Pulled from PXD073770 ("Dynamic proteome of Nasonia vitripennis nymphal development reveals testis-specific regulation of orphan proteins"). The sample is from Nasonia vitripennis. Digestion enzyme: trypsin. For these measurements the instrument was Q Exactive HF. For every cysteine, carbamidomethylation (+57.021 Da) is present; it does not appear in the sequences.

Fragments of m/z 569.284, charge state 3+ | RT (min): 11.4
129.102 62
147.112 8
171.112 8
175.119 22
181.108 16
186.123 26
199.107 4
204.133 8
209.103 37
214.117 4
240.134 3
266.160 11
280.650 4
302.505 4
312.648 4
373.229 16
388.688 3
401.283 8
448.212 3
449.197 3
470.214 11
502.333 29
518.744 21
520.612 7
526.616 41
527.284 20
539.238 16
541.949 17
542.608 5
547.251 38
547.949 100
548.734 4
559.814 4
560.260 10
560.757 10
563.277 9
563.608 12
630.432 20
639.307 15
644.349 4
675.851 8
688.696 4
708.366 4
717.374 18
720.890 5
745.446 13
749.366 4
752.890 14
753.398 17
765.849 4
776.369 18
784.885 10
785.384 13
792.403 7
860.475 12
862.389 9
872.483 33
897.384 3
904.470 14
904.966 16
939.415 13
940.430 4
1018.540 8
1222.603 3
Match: HAM[Oxidation]KGM[Oxidation]GTDDKTLIR (99%)
Calculated monoisotopic mass: 1704.8287 Da; Matched intensity: 44%; Backbone bonds with an ion: 11 of 14; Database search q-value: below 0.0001; Taxon: Nasonia vitripennis; Neutral mass: 1704.830 Da
Fragment ions: 175.119 = y1, 181.108 = a2, 209.103 = b2, 373.229 = y6^2+, 401.283 = y3, 502.333 = y4, 547.949 = prec-CH4SO^3+, 563.277 = prec-H2O^3+, 563.608 = prec-NH3^3+, 630.432 = y5, 675.851 = y12^2+, 745.446 = y6, 749.366 = y13^2+, 752.890 = y14-CH4SO^2+, 753.398 = y14-CH4SO^2+ isotope, 776.369 = y14-NH3^2+, 784.885 = y14^2+, 785.384 = y14^2+ isotope, 860.475 = y7, 897.384 = b9-CH4SO, 1018.540 = y9, 1222.603 = y11